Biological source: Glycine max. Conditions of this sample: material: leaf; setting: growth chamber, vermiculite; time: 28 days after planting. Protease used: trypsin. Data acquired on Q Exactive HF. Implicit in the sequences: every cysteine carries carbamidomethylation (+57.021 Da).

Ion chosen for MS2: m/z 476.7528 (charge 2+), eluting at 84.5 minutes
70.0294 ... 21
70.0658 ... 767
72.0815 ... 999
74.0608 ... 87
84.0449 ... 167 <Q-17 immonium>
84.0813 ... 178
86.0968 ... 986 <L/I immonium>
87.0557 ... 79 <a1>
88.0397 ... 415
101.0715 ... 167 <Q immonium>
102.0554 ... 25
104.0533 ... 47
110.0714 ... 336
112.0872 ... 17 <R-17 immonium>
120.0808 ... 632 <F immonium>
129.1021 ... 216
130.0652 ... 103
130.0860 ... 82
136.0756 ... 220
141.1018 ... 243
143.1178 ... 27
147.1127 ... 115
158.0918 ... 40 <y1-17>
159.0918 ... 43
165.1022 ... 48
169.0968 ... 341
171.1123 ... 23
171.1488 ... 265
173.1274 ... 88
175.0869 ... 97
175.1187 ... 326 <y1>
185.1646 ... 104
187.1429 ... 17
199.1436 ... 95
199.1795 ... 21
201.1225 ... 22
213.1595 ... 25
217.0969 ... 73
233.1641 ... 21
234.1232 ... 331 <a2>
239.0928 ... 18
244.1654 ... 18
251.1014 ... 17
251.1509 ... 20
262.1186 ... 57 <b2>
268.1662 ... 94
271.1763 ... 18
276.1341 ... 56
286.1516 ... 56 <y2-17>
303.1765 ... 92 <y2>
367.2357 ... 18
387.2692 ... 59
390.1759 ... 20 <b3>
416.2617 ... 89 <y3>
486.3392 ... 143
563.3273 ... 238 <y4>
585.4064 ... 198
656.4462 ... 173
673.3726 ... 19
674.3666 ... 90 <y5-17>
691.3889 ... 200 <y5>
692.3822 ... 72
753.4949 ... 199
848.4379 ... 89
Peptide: NFQFLQR
Estimated confidence: 0.98
PTMs: none
Elemental formula: C44H65N13O11
Share of listed intensity explained: 36%
Protein: Uncharacterized protein (LOC100500447, C6T1S3)
Location: 74-80
Species: Glycine max
Neutral mass: 951.491 Da
Residues whose order the peaks leave open: N1-F2